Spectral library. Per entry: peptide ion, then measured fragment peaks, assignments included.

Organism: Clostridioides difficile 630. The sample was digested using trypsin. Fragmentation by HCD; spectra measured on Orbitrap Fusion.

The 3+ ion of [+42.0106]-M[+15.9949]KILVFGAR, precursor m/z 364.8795
    [155.756]=6
    [158.093]=27 <y(1)-17>
    [173.426]=18
    [173.445]=63
    [175.119]=54 <y(1)>
    [175.134]=6
    [205.098]=22 <int. FG>
    [226.664]=10
    [229.129]=8 <y(2)-17>
    [236.141]=16
    [239.993]=18
    [240.994]=19
    [251.991]=9
    [255.991]=8
    [268.142]=24
    [278.179]=6
    [281.001]=9
    [286.152]=18 <y(3)-17>
    [299.012]=12
    [300.137]=15 <b(2)-18>
    [303.177]=86 <y(3)>
    [318.150]=15 <b(2)>
    [331.211]=8
    [367.234]=10 <b(3)-64>
    [385.231]=8
    [395.217]=10
    [413.220]=12 <b(3)-18>
    [419.080]=7
    [431.233]=28 <b(3)>
    [433.227]=20 <y(4)-17>
    [450.246]=100 <y(4)>
    [526.314]=9 <b(4)-18>
    [549.319]=13 <y(5)>
    [1100.057]=7
Assignment confidence: 0.98

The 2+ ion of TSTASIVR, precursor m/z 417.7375
    [145.097]=15 <int. TA-28>
    [158.092]=12 <y(1)-17>
    [161.092]=68 <a(2)>
    [168.217]=7
    [171.076]=23 <b(2)-18>
    [171.112]=17
    [173.092]=9 <int. TA>
    [173.426]=15
    [173.444]=81
    [175.119]=66 <y(1)>
    [183.150]=9
    [189.087]=32 <b(2)>
    [199.107]=7
    [201.123]=10 <int. SI>
    [228.135]=16
    [242.113]=11
    [248.161]=13
    [254.113]=11
    [254.148]=10
    [257.161]=30 <y(2)-17>
    [258.405]=8
    [260.305]=8
    [272.125]=8 <b(3)-18>
    [274.187]=27 <y(2)>
    [299.208]=9
    [302.731]=9
    [349.201]=14
    [355.202]=12
    [387.272]=12 <y(3)>
    [406.204]=15
    [456.296]=8 <y(4)-18>
    [474.303]=100 <y(4)>
    [505.273]=20
    [545.342]=82 <y(5)>
    [602.358]=11
    [646.390]=97 <y(6)>
    [719.386]=20
    [733.419]=29 <y(7)>
Assignment confidence: 0.99

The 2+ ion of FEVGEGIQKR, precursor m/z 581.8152
    [157.096]=3 <int. VG>
    [173.436]=30
    [175.119]=17 <y(1)>
    [185.474]=3
    [186.091]=6
    [187.071]=4 <int. GE>
    [201.123]=5 <int. EV-28>
    [202.511]=2
    [211.107]=3 <int. EV-18>
    [227.176]=3
    [229.119]=3 <int. EV>
    [239.149]=3
    [239.417]=2
    [244.092]=3 <int. GEG>
    [249.123]=79 <a(2)>
    [277.118]=83 <b(2)>
    [286.140]=5 <int. EVG>
    [294.493]=3
    [301.195]=4 <y(5)^2>
    [303.213]=7 <y(2)>
    [356.711]=4 <y(6)-18^2>
    [362.490]=3
    [365.716]=5 <y(6)^2>
    [394.224]=18 <y(7)^2>
    [396.235]=3
    [431.273]=9 <y(3)>
    [434.756]=4 <y(8)-18^2>
    [443.759]=28 <y(8)^2>
    [499.277]=8 <y(9)-18^2>
    [508.286]=4 <y(9)^2>
    [544.361]=4 <y(4)>
    [601.378]=47 <y(5)>
    [713.388]=3 <y(6)-17>
    [730.423]=16 <y(6)>
    [770.416]=7 <y(7)-17>
    [787.443]=100 <y(7)>
    [869.480]=5 <y(8)-17>
    [886.510]=77 <y(8)>
    [997.543]=4 <y(9)-18>
    [1015.549]=13 <y(9)>
Assignment confidence: 0.99